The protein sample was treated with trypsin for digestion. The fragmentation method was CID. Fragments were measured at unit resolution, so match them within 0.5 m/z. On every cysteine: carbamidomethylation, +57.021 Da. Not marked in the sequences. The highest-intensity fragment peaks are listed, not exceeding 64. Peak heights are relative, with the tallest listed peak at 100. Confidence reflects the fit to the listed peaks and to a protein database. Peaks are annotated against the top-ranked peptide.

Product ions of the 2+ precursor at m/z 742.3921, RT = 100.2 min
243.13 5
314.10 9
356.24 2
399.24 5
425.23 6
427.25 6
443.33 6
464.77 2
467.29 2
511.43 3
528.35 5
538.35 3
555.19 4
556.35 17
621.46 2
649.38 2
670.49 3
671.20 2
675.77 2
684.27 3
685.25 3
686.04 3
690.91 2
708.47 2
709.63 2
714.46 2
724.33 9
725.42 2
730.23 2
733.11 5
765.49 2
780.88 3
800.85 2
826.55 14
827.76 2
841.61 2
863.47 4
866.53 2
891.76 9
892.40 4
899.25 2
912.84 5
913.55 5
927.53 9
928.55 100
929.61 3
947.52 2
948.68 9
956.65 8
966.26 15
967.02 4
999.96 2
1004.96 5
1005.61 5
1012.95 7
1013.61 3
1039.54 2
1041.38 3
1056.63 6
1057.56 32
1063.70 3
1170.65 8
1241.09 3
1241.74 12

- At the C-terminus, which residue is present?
  K (lysine).

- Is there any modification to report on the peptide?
  Yes. Modification entry: a heavy SILAC label on K13.

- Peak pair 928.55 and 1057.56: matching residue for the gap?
  The gap equals 129.01 and corresponds to glutamate (E), which has a residue mass of 129.04.

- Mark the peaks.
  m/z 928.55: y_8
m/z 1057.56: y_9
m/z 556.35: b_5
m/z 1241.74: y_11
m/z 314.10: b_3
m/z 1170.65: y_10
m/z 427.25: b_4
m/z 528.35: a_5
m/z 243.13: b_2
m/z 399.24: a_4
m/z 464.77: y_8++
m/z 621.46: y_11++
m/z 1039.54: y_9-H2O

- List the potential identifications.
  {"LEALEPFESAEIK[+8.0142]": "secure"}